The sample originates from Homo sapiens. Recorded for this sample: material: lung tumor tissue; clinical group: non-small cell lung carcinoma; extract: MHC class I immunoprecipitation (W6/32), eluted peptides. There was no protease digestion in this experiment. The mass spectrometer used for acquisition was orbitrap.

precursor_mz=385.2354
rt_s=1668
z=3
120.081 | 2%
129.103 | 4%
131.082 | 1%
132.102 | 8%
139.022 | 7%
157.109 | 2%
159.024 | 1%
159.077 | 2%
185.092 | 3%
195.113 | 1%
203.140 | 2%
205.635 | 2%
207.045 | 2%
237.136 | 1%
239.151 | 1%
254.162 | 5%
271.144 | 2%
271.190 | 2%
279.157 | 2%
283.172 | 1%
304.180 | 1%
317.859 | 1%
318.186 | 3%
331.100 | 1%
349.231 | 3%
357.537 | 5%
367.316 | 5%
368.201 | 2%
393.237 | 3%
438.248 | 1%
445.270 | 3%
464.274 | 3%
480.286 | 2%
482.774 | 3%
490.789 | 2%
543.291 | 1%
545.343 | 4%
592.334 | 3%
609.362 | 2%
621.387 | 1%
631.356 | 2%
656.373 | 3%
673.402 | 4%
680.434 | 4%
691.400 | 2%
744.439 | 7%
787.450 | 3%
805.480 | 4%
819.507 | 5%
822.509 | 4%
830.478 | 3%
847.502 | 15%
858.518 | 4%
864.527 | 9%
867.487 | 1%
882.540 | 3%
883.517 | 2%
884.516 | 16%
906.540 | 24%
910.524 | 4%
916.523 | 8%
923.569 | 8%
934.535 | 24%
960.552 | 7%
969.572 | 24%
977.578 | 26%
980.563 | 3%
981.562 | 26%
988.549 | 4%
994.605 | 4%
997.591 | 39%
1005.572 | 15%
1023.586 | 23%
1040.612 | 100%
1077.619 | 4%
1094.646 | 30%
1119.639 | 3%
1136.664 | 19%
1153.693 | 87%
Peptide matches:
#1 RPRAQVRSAL - 0.99
PTMs: none | Monoisotopic mass: 1152.6840 Da | Precursor mass error: +0.3 ppm | Backbone bonds with an ion: 8 of 9 | From protein: BAI1-associated protein 3 (BAIAP3, O94812) | Order taken from the database: V6-R7
Peak assignments: 1153.693 [prec], 997.591 [y9], 934.535 [b8-NH3], 1005.572 [b9-NH3], 847.502 [b7-NH3], 864.527 [b7], 132.102 [y1], 744.439 [y7], 254.162 [b2], 545.343 [y5], 673.402 [y6], 592.334 [b5-NH3], 656.373 [y6-NH3], 980.563 [y9-NH3], 393.237 [b3-NH3], 464.274 [b4-NH3], 490.789 [y9-NH3^2], 883.517 [y8-NH3], 205.635 [b3^2], 691.400 [b6-NH3], 609.362 [b5], 203.140 [y2], 237.136 [b2-NH3]